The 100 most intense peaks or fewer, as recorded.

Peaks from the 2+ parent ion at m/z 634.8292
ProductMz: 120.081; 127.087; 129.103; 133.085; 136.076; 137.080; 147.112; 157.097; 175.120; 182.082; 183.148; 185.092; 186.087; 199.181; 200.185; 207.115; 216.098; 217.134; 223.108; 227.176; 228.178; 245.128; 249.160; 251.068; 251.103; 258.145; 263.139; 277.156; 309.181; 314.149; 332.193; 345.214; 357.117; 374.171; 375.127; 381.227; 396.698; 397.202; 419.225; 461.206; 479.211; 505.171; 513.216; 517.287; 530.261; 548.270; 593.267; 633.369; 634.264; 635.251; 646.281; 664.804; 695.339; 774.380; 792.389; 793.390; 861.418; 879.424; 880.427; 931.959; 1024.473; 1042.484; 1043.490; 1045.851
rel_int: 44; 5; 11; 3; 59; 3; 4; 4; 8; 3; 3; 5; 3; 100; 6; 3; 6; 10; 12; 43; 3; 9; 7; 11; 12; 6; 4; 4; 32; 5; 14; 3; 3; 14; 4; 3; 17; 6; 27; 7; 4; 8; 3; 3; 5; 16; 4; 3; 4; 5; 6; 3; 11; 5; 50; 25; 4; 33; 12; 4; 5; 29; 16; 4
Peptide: LLYSPFESGQK, high, 99%
Calculated mass: 1267.6449 Da
Precursor mass error: -0.8 ppm
Matched intensity: 82%
Backbone bonds with an ion: 8 of 10
Protein match: Pyruvate carboxylase (PTSG_12562, F2UEH3)
Location: 798-808
Residues the ladder does not order: G9-Q10
Fragment ions: 120.081 is imm. F; 129.103 is y1-H2O; 136.076 is imm. Y; 137.080 is imm. Y isotope; 147.112 is y1; 157.097 is int(SP-CO); 185.092 is int(SP); 186.087 is int(GQ); 199.181 is a2; 200.185 is a2 isotope; 217.134 is int(PF-CO); 223.108 is int(YS-CO); 227.176 is b2; 228.178 is b2 isotope; 245.128 is int(PF); 249.160 is int(LY-CO); 251.103 is int(YS); 258.145 is y2-NH3; 277.156 is int(LY); 332.193 is y3; 374.171 is int(PFE); 396.698 is y7 2+; 397.202 is y7 2+ isotope; 419.225 is y4; 461.206 is int(SPFE); 530.261 is y5-H2O; 548.270 is y5; 646.281 is int(PFESGQ); 695.339 is y6; 774.380 is y7-H2O; 792.389 is y7; 793.390 is y7 isotope; 861.418 is y8-H2O; 879.424 is y8; 880.427 is y8 isotope; 1024.473 is y9-H2O; 1042.484 is y9; 1043.490 is y9 isotope

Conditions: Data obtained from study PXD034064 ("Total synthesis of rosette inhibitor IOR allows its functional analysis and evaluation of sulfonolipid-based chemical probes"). Proteins were subjected to digestion with trypsin.